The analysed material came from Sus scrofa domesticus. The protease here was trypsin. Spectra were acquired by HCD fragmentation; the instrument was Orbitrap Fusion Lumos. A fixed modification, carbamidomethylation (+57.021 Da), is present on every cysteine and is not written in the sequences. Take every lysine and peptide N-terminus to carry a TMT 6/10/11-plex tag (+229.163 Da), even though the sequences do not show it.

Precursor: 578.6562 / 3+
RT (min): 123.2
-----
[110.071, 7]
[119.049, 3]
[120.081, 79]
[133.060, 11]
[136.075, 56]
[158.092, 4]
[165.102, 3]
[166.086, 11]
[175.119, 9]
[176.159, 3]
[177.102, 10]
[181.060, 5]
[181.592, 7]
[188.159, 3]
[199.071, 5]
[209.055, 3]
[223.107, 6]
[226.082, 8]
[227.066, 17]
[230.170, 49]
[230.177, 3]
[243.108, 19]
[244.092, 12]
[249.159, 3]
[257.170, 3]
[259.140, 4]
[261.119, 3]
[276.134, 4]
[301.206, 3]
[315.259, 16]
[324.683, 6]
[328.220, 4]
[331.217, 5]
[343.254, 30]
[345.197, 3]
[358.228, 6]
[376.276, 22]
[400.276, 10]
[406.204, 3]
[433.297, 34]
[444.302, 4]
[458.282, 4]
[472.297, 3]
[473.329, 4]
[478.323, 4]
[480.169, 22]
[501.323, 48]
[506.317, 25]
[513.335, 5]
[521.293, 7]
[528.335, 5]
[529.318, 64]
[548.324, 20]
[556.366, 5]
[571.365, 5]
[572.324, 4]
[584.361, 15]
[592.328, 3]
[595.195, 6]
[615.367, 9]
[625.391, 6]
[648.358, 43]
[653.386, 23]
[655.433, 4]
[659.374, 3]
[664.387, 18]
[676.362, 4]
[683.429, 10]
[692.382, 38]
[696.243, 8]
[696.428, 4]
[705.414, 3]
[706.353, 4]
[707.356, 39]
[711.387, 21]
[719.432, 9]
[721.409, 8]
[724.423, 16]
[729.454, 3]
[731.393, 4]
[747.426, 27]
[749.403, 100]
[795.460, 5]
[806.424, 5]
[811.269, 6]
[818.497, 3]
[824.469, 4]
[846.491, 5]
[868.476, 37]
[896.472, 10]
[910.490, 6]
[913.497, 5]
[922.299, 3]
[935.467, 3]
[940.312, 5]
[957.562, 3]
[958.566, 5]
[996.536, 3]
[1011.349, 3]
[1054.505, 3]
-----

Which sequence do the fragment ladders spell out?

Precursor: m/z 578.6562; charge: 3+; neutral mass: 1732.947 Da.

Beginning at water plus a proton (19.018), read the y ions from the C-terminus:
y1 376.276: +357.258 = K(+229.16)
y2 433.297: +57.021 = G
y3 548.324: +115.027 = D
y4 711.387: +163.063 = Y
y5 824.469: +113.082 = L/I
The last y ion falls 909.49 short of MH+, which corresponds to an unresolved gap

b fragments, read from the N-terminus, starting with one proton (1.007):
b1 331.217: +330.210 = T with the terminal +229.16
b2 444.302: +113.085 = L/I
b3 501.323: +57.021 = G
b4 648.358: +147.035 = M(+15.99)
b5 747.426: +99.068 = V
b6 910.490: +163.064 = Y

Calculated mass 1732.948 Da; matched peptide TLGM[+15.9949]VYIYDGK. The ladders do not distinguish L from I.

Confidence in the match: very strong, 99%
Matched peaks:
136.075 immonium Y
230.170 intact tag
331.217 b1
376.276 y1
433.297 y2
444.302 b2
473.329 a3
501.323 b3
548.324 y3
584.361 b4-CH4SO
648.358 b4
683.429 b5-CH4SO
711.387 y4
719.432 a5
747.426 b5
824.469 y5
846.491 b6-CH4SO
910.490 b6
Probable second peptide in the scan: QYADVEGF (2+, m/z 579.29): y1 166.086, y2 223.107, b2 521.293, b3 592.328, b4 707.356, b5 806.424, b6 935.467